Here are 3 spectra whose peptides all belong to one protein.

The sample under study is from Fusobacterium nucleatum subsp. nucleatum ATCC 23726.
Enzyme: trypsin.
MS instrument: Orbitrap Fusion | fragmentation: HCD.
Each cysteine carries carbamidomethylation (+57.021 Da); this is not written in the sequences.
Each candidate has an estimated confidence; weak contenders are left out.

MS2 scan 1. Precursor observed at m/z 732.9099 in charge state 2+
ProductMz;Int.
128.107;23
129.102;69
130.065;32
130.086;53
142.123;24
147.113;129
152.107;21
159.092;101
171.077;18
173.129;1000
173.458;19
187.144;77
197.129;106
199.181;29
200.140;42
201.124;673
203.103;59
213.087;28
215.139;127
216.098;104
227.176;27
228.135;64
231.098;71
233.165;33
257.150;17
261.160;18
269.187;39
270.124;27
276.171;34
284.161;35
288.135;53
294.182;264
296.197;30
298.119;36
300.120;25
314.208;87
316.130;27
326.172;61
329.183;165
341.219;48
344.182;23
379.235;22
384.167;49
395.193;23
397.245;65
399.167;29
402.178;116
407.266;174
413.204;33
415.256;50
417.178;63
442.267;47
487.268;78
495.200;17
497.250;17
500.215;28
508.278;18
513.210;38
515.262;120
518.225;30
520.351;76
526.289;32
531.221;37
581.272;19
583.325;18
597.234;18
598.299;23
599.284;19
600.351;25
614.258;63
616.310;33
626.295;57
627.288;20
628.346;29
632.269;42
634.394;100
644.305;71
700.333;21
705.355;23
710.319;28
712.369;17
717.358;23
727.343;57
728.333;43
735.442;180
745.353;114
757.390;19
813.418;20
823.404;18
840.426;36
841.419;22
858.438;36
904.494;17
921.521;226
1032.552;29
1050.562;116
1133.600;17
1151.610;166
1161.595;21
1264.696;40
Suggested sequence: SLLTEWTNIIFK 99%
Labelled peaks:
mz,ion
129.102,y1-18
130.086,y1-17
147.113,y1
159.092,imm W
173.129,a2
187.144,int. LT-28
197.129,int. LT-18
199.181,int. LL-28
200.140,int. NI-28
201.124,b2
203.103,int. TE-28
213.087,int. TE-18
215.139,int. LT
216.098,int. TN
227.176,int. LL
228.135,int. NI
231.098,int. TE
233.165,int. IF-28
261.160,int. IF
270.124,int. WT-18
276.171,y2-18
288.135,int. WT
294.182,y2
296.197,b3-18
298.119,int. EW-18
314.208,b3
316.130,int. EW
326.172,int. LTE-18
329.183,int. TNI
341.219,int. NII
344.182,int. LTE
384.167,int. WTN-18
397.245,b4-18
399.167,int. TEW-18
402.178,int. WTN
407.266,y3
415.256,b4
417.178,int. TEW
442.267,int. TNII
515.262,int. WTNI
518.225,int. TEWT
520.351,y4
526.289,b5-18
531.221,int. EWTN
634.394,y5
712.369,b6-18
735.442,y6
813.418,b7-18
904.494,y7-17
921.521,y7
1032.552,y8-18
1050.562,y8
1133.600,y9-18
1151.610,y9
1264.696,y10

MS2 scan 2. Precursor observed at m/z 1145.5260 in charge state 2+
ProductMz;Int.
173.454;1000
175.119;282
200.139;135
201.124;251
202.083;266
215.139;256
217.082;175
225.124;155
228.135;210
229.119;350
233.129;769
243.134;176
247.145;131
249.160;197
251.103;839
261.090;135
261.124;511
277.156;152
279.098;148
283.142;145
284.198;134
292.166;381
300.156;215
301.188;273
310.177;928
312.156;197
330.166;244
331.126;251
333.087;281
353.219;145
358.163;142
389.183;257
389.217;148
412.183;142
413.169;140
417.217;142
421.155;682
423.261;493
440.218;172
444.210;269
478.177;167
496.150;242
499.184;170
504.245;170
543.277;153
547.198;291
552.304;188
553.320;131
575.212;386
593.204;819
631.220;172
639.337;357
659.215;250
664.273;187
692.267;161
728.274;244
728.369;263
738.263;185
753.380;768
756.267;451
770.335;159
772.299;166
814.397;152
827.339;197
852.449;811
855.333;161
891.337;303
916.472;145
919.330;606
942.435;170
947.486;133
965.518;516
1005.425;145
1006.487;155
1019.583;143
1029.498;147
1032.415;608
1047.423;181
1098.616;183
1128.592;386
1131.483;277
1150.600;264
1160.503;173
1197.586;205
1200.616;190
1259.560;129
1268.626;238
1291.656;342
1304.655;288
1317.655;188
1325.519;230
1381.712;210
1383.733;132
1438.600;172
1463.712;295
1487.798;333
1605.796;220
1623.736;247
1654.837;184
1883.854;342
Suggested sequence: DYKPYCGDYYIVNSELYK 99%
Labelled peaks:
mz,ion
251.103,a2
261.090,b2-18
279.098,b2
292.166,y2-18
310.177,y2
312.156,int. SEL-18
330.166,int. SEL
331.126,int. NSE
333.087,int. CGD
389.183,b3-18
389.217,int. YKP
421.155,int. PYC
423.261,y3
440.218,int. YYI
444.210,int. NSEL
478.177,int. PYCG
496.150,int. YCGD
499.184,int. GDYY
504.245,b4
552.304,y4
593.204,int. PYCGD
639.337,y5
753.380,y6
756.267,int. PYCGDY
827.339,b6
852.449,y7
942.435,y15^2+
1006.487,y16^2+
1128.592,y9
1291.656,y10
1325.519,b10
1438.600,b11
1463.712,y12
1623.736,y13
1883.854,y15

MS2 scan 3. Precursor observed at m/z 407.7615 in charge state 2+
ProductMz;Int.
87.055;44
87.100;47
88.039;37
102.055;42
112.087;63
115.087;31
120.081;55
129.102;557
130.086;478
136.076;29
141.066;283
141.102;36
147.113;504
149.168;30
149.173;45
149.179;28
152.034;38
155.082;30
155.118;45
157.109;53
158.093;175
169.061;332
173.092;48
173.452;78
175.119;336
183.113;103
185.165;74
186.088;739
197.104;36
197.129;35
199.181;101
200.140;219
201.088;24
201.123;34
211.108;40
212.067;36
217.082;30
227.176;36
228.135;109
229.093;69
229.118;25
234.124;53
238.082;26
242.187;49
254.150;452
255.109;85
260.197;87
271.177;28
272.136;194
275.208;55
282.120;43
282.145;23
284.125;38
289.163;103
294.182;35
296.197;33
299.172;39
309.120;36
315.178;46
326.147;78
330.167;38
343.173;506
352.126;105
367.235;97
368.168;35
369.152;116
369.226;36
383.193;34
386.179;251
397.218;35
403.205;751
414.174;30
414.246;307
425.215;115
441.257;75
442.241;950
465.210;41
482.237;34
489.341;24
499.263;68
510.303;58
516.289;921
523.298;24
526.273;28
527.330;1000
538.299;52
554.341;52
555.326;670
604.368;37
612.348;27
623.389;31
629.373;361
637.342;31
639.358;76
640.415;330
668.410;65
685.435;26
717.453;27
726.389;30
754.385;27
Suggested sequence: RGEVIIK 90%
Labelled peaks:
mz,ion
102.055,imm E
112.087,imm R-17
129.102,y1-18
130.086,y1-17
147.113,y1
197.104,b2-17
242.187,y2-18
260.197,y2
315.178,a3
326.147,b3-17
343.173,b3
414.246,a4
425.215,b4-17
442.241,b4
527.330,a5
538.299,b5-17
555.326,b5
640.415,a6
668.410,b6
Probably co-isolated: ANIINNR [z=2] - y1 175.119, b2 186.088, y2 289.163, b3 299.172, y3 403.205, y4 516.289, y5 629.373

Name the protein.
ABC transporter, substrate-binding protein, family 5 (oppA, D5RFD6).

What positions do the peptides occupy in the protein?
SLLTEWTNIIFK (157-168), RGEVIIK (205-211), DYKPYCGDYYIVNSELYK (482-499).

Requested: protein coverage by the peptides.
7%, that is 37 of 499 residues.